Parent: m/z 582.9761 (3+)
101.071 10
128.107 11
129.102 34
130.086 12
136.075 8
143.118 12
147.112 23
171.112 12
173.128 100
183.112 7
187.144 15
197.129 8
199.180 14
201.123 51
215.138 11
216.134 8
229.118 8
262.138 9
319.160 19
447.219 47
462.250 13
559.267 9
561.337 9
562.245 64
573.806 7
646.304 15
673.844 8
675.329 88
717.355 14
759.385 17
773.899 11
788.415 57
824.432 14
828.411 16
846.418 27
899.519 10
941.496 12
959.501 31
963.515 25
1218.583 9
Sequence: VTISKDDSIILDGAGDK - secure, 99%
Formula: C74H127N19O29
Mass error: +1.0 ppm
Explained intensity: 81%
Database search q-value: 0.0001
Stretches of unproven order: V1-T2, G13-A14
Peak assignments: 129.102: y1-H2O, 130.086: y1-NH3, 147.112: y1, 173.128: a2, 183.112: b2-H2O, 187.144: int(TI-CO), 197.129: int(TI-H2O), 201.123: b2, 215.138: int(TI), 216.134: int(SK), 229.118: int(LD), 262.138: y2, 319.160: y3, 447.219: y5, 562.245: y6, 673.844: y13^2, 675.329: y7, 717.355: y14^2, 759.385: b7, 773.899: y15^2, 788.415: y8, 828.411: b8-H2O, 846.418: b8, 941.496: b9-H2O, 959.501: b9, 1218.583: y12

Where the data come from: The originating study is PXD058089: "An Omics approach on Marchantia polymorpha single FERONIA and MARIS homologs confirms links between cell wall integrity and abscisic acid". In terms of species, the sample is from Marchantia polymorpha. The digestion used trypsin. MS2 spectra: HCD, acquired on Q Exactive Plus.